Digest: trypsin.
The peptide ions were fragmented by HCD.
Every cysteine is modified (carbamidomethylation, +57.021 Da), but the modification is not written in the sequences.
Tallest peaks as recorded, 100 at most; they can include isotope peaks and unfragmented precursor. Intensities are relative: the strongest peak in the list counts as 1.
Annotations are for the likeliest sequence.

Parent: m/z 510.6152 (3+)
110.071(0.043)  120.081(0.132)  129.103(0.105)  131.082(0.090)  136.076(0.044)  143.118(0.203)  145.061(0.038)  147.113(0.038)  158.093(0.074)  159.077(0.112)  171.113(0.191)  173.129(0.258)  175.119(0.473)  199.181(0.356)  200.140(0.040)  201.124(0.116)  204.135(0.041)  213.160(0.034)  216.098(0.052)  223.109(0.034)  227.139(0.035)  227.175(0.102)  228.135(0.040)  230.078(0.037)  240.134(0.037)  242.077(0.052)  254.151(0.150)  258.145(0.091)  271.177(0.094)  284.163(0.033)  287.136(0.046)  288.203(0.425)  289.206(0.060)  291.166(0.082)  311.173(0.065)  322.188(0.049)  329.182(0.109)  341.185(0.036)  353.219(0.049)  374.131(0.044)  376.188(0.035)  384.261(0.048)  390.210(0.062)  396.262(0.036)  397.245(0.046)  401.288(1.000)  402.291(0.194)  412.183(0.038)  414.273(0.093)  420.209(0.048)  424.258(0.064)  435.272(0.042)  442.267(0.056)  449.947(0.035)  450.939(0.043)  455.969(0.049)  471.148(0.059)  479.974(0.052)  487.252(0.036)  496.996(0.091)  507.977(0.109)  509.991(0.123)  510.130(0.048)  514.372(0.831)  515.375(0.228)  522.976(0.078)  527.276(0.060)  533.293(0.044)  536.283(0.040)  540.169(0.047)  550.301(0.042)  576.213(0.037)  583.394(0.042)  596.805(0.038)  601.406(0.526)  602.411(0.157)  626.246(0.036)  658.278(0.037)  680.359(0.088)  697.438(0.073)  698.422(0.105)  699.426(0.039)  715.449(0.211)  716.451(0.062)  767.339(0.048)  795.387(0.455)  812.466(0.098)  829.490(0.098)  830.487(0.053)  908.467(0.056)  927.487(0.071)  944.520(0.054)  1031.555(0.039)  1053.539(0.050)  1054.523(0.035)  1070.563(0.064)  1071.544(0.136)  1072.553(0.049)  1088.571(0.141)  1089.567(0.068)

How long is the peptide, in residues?
It contains 15 residues.

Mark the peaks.
131.082 -> a2, 143.118 -> internal-LG-28, 145.061 -> internal-GS, 158.093 -> y1-17, 159.077 -> b2, 171.113 -> internal-LG, 173.129 -> internal-SL-28, 175.119 -> y1, 199.181 -> internal-LL-28, 201.124 -> internal-SL, 227.175 -> internal-LL, 228.135 -> internal-GLG, 230.078 -> internal-DN, 240.134 -> internal-SLG-18, 254.151 -> b3-18, 258.145 -> internal-SLG, 271.177 -> y2-17, 288.203 -> y2, 289.206 -> y2 M+1, 311.173 -> b4-18, 329.182 -> b4, 374.131 -> internal-GSDN, 384.261 -> y3-17, 401.288 -> y3, 402.291 -> y3 M+1, 414.273 -> a5, 424.258 -> b5-18, 442.267 -> b5, 514.372 -> y4, 515.375 -> y4 M+1, 583.394 -> y5-18, 601.406 -> y5, 602.411 -> y5 M+1, 697.438 -> y6-18, 698.422 -> y6-17, 699.426 -> y6-17 M+1, 715.449 -> y6, 716.451 -> y6 M+1, 812.466 -> y7-17, 829.490 -> y7, 830.487 -> y7 M+1, 927.487 -> y8-17, 944.520 -> y8, 1031.555 -> y9, 1070.563 -> y10-18, 1071.544 -> y10-17, 1072.553 -> y10-17 M+1, 1088.571 -> y10, 1089.567 -> y10 M+1

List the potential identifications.
ASLGLGSDNNSLLLR, high, 99%

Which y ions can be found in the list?
y1, y2, y3, y4, y5, y6, y7, y8, y9 and y10.

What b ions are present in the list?
b2, b4 and b5.